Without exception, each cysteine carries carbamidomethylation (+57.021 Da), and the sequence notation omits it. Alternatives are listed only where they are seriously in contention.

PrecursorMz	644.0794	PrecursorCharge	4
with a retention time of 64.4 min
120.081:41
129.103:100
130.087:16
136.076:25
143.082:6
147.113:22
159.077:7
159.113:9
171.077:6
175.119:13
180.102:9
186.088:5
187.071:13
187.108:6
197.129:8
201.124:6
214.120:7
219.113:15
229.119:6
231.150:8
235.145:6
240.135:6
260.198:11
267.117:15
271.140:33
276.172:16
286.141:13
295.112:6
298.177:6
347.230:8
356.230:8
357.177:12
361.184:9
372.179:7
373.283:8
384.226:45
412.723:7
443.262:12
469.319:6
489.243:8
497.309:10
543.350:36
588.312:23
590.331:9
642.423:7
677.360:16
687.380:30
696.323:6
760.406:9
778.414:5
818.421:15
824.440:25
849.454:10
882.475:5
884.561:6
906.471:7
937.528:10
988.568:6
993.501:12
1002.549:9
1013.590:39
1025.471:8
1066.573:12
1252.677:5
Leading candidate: KSQVFSTAADGQTSVEIHVVQGER (confidence 0.99)
Calculated mass: 2572.2881 Da
Error: +0.1 ppm
Intensity explained: 36%
Bond coverage: 14 of 23
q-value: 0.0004
Observed mass: 2572.288 Da
Residues whose order the peaks leave open: K1-V4, A9-T13, S14-V15, G22-E23
Ions assigned: 120.081 immonium F; 175.119 y1; 361.184 y3; 384.226 int. VVQG; 412.723 y7^2; 443.262 b4; 489.243 y4; 588.312 y5; 590.331 b5; 677.360 b6; 687.380 y6; 696.323 b14-NH3^2; 760.406 b7-H2O; 778.414 b7; 818.421 y15-H2O^2; 824.440 y7; 849.454 b8; 937.528 y8; 993.501 b19^2; 1066.573 y9; 1252.677 y11

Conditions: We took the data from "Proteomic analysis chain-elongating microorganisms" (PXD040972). The digestion used trypsin. Mass spectrometer Q Exactive, fragmentation HCD.